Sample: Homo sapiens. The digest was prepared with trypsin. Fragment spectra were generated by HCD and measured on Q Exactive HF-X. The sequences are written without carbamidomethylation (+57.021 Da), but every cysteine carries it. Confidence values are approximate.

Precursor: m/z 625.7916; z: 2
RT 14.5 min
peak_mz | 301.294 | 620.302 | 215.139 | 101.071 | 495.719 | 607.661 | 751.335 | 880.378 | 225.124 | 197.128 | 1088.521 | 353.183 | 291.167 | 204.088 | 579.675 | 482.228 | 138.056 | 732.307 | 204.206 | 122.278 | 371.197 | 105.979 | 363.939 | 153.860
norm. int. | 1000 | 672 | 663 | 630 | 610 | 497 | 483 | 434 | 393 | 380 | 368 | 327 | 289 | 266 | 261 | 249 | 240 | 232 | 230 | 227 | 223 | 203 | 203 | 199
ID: ELQEMSNQGSK
Confidence: probable
Mods: none | Chemical formula: C49H83N15O21S | Calculated mass: 1249.5609 Da | Error: +6.2 ppm | Intensity explained: 54% | Measured neutral mass: 1249.569 Da | Stretches of unproven order: E1-Q3, S6-Q8, G9-K11
Matched peaks:
101.071 → immonium Q
215.139 → a2
225.124 → b2-H2O
291.167 → y3
353.183 → b3-H2O
371.197 → b3
482.228 → b4-H2O
495.719 → y9-H2O++
620.302 → y6
751.335 → y7
880.378 → y8